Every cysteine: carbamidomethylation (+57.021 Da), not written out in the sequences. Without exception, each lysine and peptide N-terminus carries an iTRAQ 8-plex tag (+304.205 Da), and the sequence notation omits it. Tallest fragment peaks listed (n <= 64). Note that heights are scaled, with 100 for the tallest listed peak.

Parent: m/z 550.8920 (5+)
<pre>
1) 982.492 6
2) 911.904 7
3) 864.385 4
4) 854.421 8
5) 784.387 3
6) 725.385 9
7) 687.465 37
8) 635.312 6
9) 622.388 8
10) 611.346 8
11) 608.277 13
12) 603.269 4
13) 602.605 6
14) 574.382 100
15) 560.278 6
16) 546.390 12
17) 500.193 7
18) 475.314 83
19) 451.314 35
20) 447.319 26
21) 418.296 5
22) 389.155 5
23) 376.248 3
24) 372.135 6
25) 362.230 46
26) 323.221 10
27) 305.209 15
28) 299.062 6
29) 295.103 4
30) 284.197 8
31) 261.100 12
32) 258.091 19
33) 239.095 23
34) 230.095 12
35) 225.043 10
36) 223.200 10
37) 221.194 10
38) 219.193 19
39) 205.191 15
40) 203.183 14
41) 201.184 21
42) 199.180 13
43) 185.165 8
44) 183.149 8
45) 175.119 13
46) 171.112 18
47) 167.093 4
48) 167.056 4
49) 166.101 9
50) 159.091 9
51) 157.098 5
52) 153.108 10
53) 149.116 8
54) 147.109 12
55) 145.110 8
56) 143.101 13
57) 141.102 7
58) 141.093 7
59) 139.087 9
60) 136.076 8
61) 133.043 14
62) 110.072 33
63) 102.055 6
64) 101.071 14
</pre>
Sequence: GLVILGAPCNQFGHQENCK
Posterior probability: 0.99
Precursor mass error: -0.6 ppm; Intensity explained: 60%; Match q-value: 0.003; Protein match: Glutathione peroxidase (B5AAW7); Location: 61-79; Order not fixed by the main ion series: L5-A7, P8-G13
Identified fragments:
<pre>
1) 982.492 6 y5
2) 911.904 7 y12 2+
3) 864.385 4 ?
4) 854.421 8 y4
5) 784.387 3 ?
6) 725.385 9 y3
7) 687.465 37 b4
8) 635.312 6 ?
9) 622.388 8 ?
10) 611.346 8 y2
11) 608.277 13 y12 3+
12) 603.269 4 ?
13) 602.605 6 ?
14) 574.382 100 b3
15) 560.278 6 y6 2+
16) 546.390 12 a3
17) 500.193 7 ?
18) 475.314 83 b2
19) 451.314 35 y1
20) 447.319 26 a2
21) 418.296 5 ?
22) 389.155 5 ?
23) 376.248 3 ?
24) 372.135 6 ?
25) 362.230 46 b1
26) 323.221 10 ?
27) 305.209 15 intact tag
28) 299.062 6 ?
29) 295.103 4 ?
30) 284.197 8 int ILG
31) 261.100 12 ?
32) 258.091 19 int PC
33) 239.095 23 ?
34) 230.095 12 int PC-CO
35) 225.043 10 ?
36) 223.200 10 ?
37) 221.194 10 ?
38) 219.193 19 ?
39) 205.191 15 ?
40) 203.183 14 ?
41) 201.184 21 ?
42) 199.180 13 ?
43) 185.165 8 ?
44) 183.149 8 ?
45) 175.119 13 ?
46) 171.112 18 int LG
47) 167.093 4 ?
48) 167.056 4 ?
49) 166.101 9 ?
50) 159.091 9 ?
51) 157.098 5 ?
52) 153.108 10 ?
53) 149.116 8 ?
54) 147.109 12 ?
55) 145.110 8 ?
56) 143.101 13 ?
57) 141.102 7 ?
58) 141.093 7 ?
59) 139.087 9 ?
60) 136.076 8 ?
61) 133.043 14 immonium C(cam)
62) 110.072 33 immonium H
63) 102.055 6 immonium E
64) 101.071 14 immonium Q
</pre>

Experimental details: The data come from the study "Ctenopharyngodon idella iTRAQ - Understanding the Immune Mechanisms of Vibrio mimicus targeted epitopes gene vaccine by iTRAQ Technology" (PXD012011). Species: Ctenopharyngodon idella. The enzyme used for digestion was trypsin. Data were collected on Q Exactive.